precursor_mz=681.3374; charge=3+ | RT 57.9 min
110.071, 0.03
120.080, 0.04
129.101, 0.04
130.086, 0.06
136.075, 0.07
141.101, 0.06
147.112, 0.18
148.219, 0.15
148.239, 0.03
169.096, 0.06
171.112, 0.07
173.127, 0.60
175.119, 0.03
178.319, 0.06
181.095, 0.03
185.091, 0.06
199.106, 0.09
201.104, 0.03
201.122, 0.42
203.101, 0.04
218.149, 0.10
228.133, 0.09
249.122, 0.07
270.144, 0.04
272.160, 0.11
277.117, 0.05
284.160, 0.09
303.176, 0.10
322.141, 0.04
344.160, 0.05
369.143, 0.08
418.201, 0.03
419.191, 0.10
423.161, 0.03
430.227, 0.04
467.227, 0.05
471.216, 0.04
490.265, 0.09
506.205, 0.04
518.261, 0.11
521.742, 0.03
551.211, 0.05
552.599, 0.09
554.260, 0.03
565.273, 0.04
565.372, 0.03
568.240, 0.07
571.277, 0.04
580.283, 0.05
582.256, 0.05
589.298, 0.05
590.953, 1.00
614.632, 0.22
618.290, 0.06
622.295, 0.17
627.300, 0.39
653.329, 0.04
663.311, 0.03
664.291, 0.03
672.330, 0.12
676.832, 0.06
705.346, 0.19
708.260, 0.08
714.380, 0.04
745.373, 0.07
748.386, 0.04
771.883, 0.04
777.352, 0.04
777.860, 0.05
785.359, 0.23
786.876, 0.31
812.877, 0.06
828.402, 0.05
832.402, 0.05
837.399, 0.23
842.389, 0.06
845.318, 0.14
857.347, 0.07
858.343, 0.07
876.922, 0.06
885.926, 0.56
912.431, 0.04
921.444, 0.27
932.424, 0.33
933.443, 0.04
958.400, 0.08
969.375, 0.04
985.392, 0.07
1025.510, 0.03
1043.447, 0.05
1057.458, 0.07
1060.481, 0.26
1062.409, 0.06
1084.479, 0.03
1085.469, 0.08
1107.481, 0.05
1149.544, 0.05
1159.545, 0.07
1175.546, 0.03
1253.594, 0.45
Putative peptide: SIAPTYGVPVVLHSDHC[+47.9847]AK
Probability: 90%
PTMs: trioxidation on C17 | Calculated monoisotopic mass: 2040.9939 Da | Precursor mass error: -1.7 ppm | Intensity explained: 63% | Backbone bonds with an ion: 15 of 18 | Order not shown by the fragments: S1-I2, P9-V10, S14-D15
Fragment ions:
y16^3 590.953
a2 173.127
y16^2 885.926
y11 1253.594
b2 201.122
y11^2 627.300
y14^2 786.876
y17^2 921.444
y15^2 837.399
y17^3 614.632
y13^2 705.346
y1 147.112
y7 845.318
b7-H2O 672.330
b3 272.160
internal PTYGV 518.261
y2 218.149
internal PTYG 419.191
internal PT 199.106
y6 708.260
y8 958.400
y3 369.143
internal PT-CO 171.112
imm(Y) 136.075
y9 1057.458
internal AP-CO 141.101
y11-H2O^2 618.290
y16-H2O^2 876.922
internal AP 169.096
y1-NH3 130.086
y12^2 676.832
y14-H2O^2 777.860
y15-H2O^2 828.402
internal TYG 322.141
y1-H2O 129.101
y17-H2O^2 912.431
internal APT 270.144
y4 506.205
internal PT-H2O 181.095
imm(H) 110.071
y7^2 423.161

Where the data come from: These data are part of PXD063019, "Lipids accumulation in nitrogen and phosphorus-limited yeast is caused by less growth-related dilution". Organisms in this study: Yarrowia lipolytica and Rhodotorula toruloides. Sample details: strain: IFO0880; material: cells; method: label-free data-dependent acquisition, Orbitrap Fusion Lumos. Proteolysis was carried out with trypsin. The spectra were recorded with HCD fragmentation.